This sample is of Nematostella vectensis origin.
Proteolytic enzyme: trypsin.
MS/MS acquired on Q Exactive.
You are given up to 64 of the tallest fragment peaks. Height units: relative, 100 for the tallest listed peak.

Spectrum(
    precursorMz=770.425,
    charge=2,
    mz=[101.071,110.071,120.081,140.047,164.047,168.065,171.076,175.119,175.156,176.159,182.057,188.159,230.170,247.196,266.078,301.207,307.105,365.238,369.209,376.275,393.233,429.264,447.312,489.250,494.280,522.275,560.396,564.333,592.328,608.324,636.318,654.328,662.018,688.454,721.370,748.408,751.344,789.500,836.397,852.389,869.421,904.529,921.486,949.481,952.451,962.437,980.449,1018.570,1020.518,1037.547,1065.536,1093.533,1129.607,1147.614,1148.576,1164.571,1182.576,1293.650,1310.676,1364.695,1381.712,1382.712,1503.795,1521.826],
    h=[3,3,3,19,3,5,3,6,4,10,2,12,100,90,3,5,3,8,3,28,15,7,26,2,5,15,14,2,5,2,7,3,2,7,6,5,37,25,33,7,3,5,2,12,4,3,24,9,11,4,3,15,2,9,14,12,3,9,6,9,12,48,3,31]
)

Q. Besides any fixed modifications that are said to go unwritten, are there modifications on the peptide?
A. Yes. Modification entry: a TMT 6/10/11-plex tag on the N-terminus and a TMT 6/10/11-plex tag on K9.

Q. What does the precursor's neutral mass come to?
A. The value is 1538.835 Da, the product of (m/z − 1.00728) and 2.

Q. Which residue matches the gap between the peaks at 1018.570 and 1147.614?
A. Gap of 129.044 observed, consistent with residue mass 129.043 for glutamate (E).

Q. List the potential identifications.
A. [TMT6plex]-YENDTQIAK[TMT6plex]
P(correct): 99%
Other contenders: nothing close

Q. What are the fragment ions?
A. 101.07 [imm. Q], 230.17 [intact tag], 365.24 [a1+], 376.28 [y1+], 393.23 [b1+], 447.31 [y2+], 494.28 [a2+], 522.28 [b2+], 560.40 [y3+], 608.32 [a3+], 636.32 [b3+], 688.45 [y4+], 751.34 [b4+], 789.50 [y5+], 852.39 [b5+], 904.53 [y6+], 952.45 [a6+], 962.44 [b6-H2O+], 980.45 [b6+], 1018.57 [y7+], 1065.54 [a7+], 1093.53 [b7+], 1129.61 [y8-H2O+], 1147.61 [y8+], 1164.57 [b8+]